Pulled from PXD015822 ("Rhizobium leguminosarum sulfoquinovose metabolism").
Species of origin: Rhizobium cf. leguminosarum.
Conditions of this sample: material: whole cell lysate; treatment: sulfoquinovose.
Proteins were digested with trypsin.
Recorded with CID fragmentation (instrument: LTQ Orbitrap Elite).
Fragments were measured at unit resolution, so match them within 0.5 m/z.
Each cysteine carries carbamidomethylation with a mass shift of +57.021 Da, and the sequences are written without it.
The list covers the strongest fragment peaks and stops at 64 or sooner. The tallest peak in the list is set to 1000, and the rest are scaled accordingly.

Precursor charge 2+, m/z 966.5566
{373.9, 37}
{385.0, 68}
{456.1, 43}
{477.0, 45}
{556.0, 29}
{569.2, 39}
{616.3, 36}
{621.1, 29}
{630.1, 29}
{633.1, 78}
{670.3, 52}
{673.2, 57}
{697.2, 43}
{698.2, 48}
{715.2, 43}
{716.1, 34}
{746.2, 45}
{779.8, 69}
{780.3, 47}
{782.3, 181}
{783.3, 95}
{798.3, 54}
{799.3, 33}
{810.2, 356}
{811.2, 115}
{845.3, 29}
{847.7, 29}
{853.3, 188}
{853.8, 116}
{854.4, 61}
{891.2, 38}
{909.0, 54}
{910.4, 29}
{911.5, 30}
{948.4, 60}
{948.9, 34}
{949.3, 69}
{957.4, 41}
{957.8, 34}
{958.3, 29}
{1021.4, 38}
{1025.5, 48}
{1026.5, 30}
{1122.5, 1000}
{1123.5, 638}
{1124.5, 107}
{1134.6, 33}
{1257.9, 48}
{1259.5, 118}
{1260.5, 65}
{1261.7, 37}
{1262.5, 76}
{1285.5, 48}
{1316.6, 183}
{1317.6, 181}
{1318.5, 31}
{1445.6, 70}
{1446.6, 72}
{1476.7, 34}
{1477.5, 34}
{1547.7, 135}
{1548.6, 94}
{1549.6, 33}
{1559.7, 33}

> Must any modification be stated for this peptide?
No modification to report.

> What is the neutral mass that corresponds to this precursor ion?
Result 1931.099 Da; calc: (m/z − 1.00728) × 2.

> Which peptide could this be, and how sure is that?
{"IIFLEGHPNLQTLAPLR": "very high"}

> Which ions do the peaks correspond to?
ion	m/z
b3	373.9
y3	385.0
y4	456.1
y5	569.2
b5	616.3
y6	670.3
b6	673.2
y14^2+	779.8
y7-H2O	780.3
a7	782.3
y7	798.3
y7 M+1	799.3
b7	810.2
b7 M+1	811.2
y15^2+	853.3
y8	911.5
prec-H2O^2+	957.4
b9	1021.4
y9	1025.5
y9 M+1	1026.5
y10	1122.5
y10 M+1	1123.5
b10	1134.6
y11	1259.5
y11 M+1	1260.5
b11	1262.5
y12	1316.6
y12 M+1	1317.6
y13	1445.6
y13 M+1	1446.6
b13	1476.7
b13 M+1	1477.5
b14	1547.7
b14 M+1	1548.6

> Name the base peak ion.
Ion: y10. m/z: 1122.5. Corresponds to the last 10 residues (PNLQTLAPLR), charge 1+.

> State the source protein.
Bacterioferritin (bfr, A0ABD7PXG8, Rhizobium leguminosarum), residues 62 to 78; the same sequence is also encoded elsewhere (other genes: 5).

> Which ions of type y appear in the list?
y3, y4, y5, y6, y7, y8, y9, y10, y11, y12, y13, y14 and y15.